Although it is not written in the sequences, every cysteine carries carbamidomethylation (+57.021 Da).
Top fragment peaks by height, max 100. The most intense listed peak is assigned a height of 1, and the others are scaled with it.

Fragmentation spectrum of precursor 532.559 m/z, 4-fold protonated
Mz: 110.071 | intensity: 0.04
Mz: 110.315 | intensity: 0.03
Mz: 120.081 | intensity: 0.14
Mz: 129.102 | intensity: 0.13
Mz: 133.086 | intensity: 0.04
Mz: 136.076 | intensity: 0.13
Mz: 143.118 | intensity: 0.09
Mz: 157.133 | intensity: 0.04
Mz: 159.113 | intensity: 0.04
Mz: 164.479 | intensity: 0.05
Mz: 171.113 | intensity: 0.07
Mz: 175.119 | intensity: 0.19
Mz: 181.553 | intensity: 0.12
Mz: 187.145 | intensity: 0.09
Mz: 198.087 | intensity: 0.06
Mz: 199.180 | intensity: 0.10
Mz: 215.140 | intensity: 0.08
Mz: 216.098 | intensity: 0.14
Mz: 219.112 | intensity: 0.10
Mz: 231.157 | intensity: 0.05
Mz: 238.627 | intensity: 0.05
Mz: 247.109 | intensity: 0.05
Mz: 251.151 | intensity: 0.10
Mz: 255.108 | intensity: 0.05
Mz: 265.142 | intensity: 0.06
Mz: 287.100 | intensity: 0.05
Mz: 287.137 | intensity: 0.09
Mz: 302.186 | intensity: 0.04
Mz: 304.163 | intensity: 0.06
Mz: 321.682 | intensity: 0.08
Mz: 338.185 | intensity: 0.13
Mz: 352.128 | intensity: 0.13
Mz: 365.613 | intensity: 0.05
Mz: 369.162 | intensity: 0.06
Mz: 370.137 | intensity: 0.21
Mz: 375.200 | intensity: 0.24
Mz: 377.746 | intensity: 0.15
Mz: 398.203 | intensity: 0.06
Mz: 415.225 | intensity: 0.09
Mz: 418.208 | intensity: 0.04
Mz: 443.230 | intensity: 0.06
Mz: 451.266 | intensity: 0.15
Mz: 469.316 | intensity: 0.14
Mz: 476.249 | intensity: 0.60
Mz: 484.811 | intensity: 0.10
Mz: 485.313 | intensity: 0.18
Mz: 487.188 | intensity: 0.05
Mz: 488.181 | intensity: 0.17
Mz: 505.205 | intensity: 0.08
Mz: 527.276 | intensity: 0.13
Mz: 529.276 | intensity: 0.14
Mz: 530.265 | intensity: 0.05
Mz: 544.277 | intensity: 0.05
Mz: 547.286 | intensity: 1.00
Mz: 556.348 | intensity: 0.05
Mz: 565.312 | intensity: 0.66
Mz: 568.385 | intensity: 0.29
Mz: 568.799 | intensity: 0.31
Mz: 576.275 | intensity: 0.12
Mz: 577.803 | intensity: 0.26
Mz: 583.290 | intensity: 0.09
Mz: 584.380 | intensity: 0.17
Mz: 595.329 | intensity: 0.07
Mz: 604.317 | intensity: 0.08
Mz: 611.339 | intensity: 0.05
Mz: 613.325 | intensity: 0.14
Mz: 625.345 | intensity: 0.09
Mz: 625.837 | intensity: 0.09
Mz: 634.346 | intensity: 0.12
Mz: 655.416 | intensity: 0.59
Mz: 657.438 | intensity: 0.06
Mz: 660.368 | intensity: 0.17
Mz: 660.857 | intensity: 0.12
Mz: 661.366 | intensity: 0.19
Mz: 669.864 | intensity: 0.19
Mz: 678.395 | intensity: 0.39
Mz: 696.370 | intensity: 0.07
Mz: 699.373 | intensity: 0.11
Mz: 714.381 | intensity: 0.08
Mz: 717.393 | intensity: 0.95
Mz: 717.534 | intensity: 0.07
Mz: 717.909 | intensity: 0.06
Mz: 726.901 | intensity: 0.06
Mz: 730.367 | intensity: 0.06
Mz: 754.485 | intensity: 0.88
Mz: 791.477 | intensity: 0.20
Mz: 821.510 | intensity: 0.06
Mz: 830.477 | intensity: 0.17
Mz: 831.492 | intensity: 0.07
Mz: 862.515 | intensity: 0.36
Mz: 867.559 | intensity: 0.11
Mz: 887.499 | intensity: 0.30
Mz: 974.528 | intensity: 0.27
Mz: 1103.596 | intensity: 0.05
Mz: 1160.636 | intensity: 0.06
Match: SVKGLVAVITGGASGLGLATAER
P(correct): 99%
Also possible: none
Modified residues: none
Theoretical neutral mass: 2126.2059 Da
Matched intensity: 49%
Backbone bonds with an ion: 16 of 22
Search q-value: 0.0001
Interpreted peaks:
143.118	int. GL-CO
159.113	a2
171.113	int. GL
175.119	y1
187.145	int. IT-CO
198.087	int. TGG-H2O
215.140	int. IT
216.098	int. TGG
238.627	y4²⁺
265.142	y5-H2O²⁺
287.137	y2-NH3
304.163	y2
321.682	y6-H2O²⁺
375.200	y3
377.746	b8²⁺
476.249	y4
484.811	b10²⁺
485.313	b5
529.276	y5-H2O
530.265	y5-NH3
547.286	y5
584.380	b6
655.416	b7
660.368	y6
699.373	y7-H2O
717.393	y7
754.485	b8
830.477	y8
867.559	b9
887.499	y9
974.528	y10

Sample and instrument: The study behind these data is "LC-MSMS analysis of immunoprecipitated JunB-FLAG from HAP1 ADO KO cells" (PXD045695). The sample is from Homo sapiens. Flag-Trap immunoprecipitation of JUNB-FLAG, on-bead reduction (DTT), alkylation (chloroacetamide), overnight Arg-C digestion, C18 desalting; nanoLC (Ultimate 3000, EASY-spray) coupled to Orbitrap Eclipse, label-free DDA. The sample: strain: HAP1; material: cells; genotype: ADO knockout, transfected with JUNB-FLAG plasmid; health: chronic myelogenous leukemia derived cell line; treatment: non-targeting control siRNA; dose: 25 nM siRNA; medium: IMDM; extract: JUNB-FLAG immunoprecipitation (Flag-Trap), Arg-C digest. Instrument used: Orbitrap Eclipse. Fragmentation used: HCD.